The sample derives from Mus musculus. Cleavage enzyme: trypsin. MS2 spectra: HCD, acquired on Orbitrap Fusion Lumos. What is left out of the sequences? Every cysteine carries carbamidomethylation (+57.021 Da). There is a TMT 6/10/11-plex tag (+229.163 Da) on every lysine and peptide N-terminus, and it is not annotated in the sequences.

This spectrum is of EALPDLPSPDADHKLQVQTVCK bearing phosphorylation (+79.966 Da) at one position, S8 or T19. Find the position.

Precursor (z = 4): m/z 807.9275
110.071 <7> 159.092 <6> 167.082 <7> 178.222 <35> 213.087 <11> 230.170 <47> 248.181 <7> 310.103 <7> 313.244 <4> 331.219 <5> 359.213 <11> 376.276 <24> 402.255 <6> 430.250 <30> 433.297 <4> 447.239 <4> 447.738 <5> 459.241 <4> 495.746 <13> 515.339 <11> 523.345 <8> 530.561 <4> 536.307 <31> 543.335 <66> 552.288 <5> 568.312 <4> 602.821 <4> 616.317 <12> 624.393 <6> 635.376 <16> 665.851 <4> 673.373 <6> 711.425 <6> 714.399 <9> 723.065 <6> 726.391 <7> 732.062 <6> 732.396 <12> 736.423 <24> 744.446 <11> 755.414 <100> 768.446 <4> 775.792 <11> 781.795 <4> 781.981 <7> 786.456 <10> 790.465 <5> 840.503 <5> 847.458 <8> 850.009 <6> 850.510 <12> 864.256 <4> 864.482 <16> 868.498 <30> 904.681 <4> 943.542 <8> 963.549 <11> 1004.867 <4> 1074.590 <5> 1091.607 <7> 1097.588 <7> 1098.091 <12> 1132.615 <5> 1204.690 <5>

S8, not T19, is consistent with y4 at 736.423, y5 at 864.482 and y6 at 963.549. The modification sits at S8, so the peptide is EALPDLPS(ph)PDADHKLQVQTVCK.

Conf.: 99%
Ion assignments: 110.071 -> H immonium; 213.087 -> internal PD; 230.170 -> whole tag; 331.219 -> a1; 359.213 -> b1; 376.276 -> y1; 402.255 -> a2; 430.250 -> b2; 515.339 -> a3; 536.307 -> y2; 543.335 -> b3; 635.376 -> y3; 736.423 -> y4; 755.414 -> b5; 840.503 -> a6; 847.458 -> y5-NH3; 850.009 -> y10(2+); 850.510 -> y10(2+) M+1; 864.482 -> y5; 868.498 -> b6; 963.549 -> y6; 1074.590 -> y7-NH3; 1091.607 -> y7; 1204.690 -> y8